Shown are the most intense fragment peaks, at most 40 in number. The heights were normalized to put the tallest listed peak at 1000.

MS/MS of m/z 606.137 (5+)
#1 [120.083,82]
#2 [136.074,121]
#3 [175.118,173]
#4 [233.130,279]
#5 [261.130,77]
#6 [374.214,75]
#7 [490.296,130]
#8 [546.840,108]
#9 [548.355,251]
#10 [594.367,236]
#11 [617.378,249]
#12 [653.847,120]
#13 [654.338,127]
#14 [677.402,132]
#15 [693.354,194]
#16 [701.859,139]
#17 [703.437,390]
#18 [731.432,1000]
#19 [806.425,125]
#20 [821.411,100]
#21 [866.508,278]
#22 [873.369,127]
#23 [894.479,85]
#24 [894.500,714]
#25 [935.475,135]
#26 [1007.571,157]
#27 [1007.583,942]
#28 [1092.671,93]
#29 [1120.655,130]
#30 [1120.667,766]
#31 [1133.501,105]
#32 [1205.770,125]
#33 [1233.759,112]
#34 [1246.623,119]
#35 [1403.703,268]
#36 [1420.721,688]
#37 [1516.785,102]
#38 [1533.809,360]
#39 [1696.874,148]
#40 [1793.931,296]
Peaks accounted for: 120.083 [imm F]; 136.074 [imm Y]; 175.118 [y1]; 548.355 [y4]; 594.367 [b6]; 617.378 [b11^2]; 653.847 [y10^2]; 677.402 [y5]; 701.859 [y11-18^2]; 703.437 [a7]; 731.432 [b7]; 866.508 [a8]; 894.500 [b8]; 935.475 [y7]; 1007.583 [b9]; 1092.671 [a10]; 1120.667 [b10]; 1233.759 [b11]; 1403.703 [y11-17]; 1420.721 [y11]; 1516.785 [y12-17]; 1533.809 [y12]; 1696.874 [y13]; 1793.931 [y14]
First choice: GRLPLGHYIIIPYINTNREEEFLLR - confident
Mods: none | Elemental formula: C140H220N38O37 | Theoretical neutral mass: 3025.6502 Da | Intensity explained: 79% | Backbone bonds with an ion: 14 of 24 | Order not shown by the fragments: G1-G6, T16-R18, F22-L24

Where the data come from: Sample origin: Cyprinus carpio. Mucus solubilized in urea/thiourea/CHAPS lysis buffer, sonicated; 1D SDS-PAGE, silver staining, in-gel trypsin digestion; nano-LC on a 25 cm PepMap C18 column, TripleTOF 5600+ with IDA library runs and SWATH quantification. Recorded for this sample: material: skin mucus; treatment: non-exposed control; group: non-exposed control. Cleavage enzyme: trypsin. The spectra were recorded on TripleTOF 5600.